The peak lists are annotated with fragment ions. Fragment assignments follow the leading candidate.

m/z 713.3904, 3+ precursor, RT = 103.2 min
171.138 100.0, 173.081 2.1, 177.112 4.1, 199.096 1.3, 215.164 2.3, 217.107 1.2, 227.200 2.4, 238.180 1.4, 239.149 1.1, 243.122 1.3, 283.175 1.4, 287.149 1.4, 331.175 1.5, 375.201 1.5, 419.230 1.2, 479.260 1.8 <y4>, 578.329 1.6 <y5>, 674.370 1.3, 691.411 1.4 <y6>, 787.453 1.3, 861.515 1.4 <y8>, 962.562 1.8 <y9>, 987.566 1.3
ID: YDLLC[Carbamidomethyl]LEGLVTGLLVFQGK
ID confidence: fairly confident
Lower-ranked matches: -
Mods: carbamidomethylation on C5 | Calculated mass: 2137.1493 Da | Share of listed intensity explained: 6% | Backbone bonds with an ion: 5 of 18 | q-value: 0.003 | From protein: Phenylalanine--tRNA ligase beta subunit (beta-PheRS, Q9VCA5) | Taxon: Drosophila melanogaster | Precursor neutral mass: 2137.149 Da

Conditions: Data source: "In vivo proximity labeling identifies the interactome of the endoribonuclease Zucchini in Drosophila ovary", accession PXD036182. The sample was taken from Drosophila melanogaster. Cleaved with trypsin. Setup: Orbitrap Eclipse, HCD.